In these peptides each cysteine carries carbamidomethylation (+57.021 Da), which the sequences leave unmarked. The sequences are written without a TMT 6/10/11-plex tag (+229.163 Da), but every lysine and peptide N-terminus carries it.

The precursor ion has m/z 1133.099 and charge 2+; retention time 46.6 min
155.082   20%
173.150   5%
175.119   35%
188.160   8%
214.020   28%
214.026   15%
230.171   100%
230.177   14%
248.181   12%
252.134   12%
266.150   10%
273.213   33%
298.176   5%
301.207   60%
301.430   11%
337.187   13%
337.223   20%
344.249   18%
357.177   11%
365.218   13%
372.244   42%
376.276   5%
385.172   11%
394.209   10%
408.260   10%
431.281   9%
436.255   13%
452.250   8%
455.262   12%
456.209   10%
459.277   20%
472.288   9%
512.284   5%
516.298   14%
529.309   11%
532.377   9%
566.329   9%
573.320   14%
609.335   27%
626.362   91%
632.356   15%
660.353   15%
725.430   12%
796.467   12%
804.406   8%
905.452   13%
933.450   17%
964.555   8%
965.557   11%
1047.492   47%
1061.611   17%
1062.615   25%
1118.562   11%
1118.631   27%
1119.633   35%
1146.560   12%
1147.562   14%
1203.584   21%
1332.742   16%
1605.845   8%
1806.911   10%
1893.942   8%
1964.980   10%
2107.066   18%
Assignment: AASGGSSGENVGPPAAVPGPLSR as its M+1 isotope
Confidence in the match: good
Modified residues: only the fixed ones; Calculated monoisotopic mass: 2263.1760 Da; Share of listed intensity explained: 78%; Bond coverage: 18 of 22; Observed mass: 2264.183 Da (M+1 peak); Order taken from the database: S7-G8, P14-A15, P20-S22
Fragment annotation: 155.082 (internal GP), 175.119 (y1), 230.171 (tag ion), 252.134 (internal GPP), 266.150 (internal PPA), 273.213 (a1), 298.176 (internal PLS), 301.207 (b1), 337.187 (internal PPAA), 344.249 (a2), 365.218 (internal PGPL), 372.244 (b2), 431.281 (a3), 436.255 (internal PPAAV), 452.250 (internal PGPLS), 455.262 (y4-NH3), 459.277 (b3), 472.288 (y4), 512.284 (y5-NH3), 516.298 (b4), 529.309 (y5), 573.320 (b5), 609.335 (y6-NH3), 626.362 (y6), 632.356 (a6), 660.353 (b6), 725.430 (y7), 796.467 (y8), 804.406 (b8), 905.452 (a9), 933.450 (b9), 964.555 (y10), 965.557 (y10 13C), 1047.492 (b10), 1061.611 (y11), 1062.615 (y11 13C), 1118.562 (a11), 1118.631 (y12), 1119.633 (y12 13C), 1146.560 (b11), 1147.562 (b11 13C), 1203.584 (b12)

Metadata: The sample is from Mus musculus. Conditions of this sample: run type: fraction series; material: hippocampus; time: 12 months of age; extract: RIPA-insoluble fraction (8 M urea, 2% SDS); tmt mix: wild type and N40K transgenic; fraction: 34. Proteolysis was carried out with trypsin. The instrument was Q Exactive HF, and the fragmentation method was HCD.